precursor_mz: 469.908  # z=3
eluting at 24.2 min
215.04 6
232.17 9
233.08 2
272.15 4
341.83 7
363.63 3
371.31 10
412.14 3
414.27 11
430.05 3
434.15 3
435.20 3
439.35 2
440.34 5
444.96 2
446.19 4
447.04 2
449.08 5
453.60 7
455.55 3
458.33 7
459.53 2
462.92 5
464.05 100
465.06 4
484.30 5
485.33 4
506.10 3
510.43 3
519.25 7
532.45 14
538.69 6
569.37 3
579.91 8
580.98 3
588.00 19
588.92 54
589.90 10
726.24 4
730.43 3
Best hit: AC(cam)IDHEPTIVPR (99%)
Molecular formula: C60H98N18O19S; Calculated mass: 1406.6976 Da; Share of listed intensity explained: 64%; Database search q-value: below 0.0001; Precursor neutral mass: 1406.702 Da; Order not fixed by the main ion series: A1-C2, D4-E6, P11-R12
Fragment assignments: 272.15 -> y2; 371.31 -> y3; 484.30 -> y4; 341.83 -> y6^2+; 532.45 -> y9^2+; 588.92 -> y10^2+; 232.17 -> b2; 726.24 -> b6; 363.63 -> b6^2+; 412.14 -> b7^2+; 519.25 -> b9^2+; 579.91 -> y10-H2O^2+; 464.05 -> precursor-H2O^3+

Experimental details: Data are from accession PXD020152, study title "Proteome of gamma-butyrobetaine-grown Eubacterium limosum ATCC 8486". Organism: Eubacterium limosum. Sample details: strain: ATCC 8486; genome: CP019962.1; material: cells; treatment: gamma-butyrobetaine as growth substrate; dose: 50 mM; medium: defined anaerobic low salt medium. Proteins were subjected to digestion with trypsin. The peptides were measured on Orbitrap Fusion. Low-resolution MS/MS; allow 0.5 m/z on fragment masses.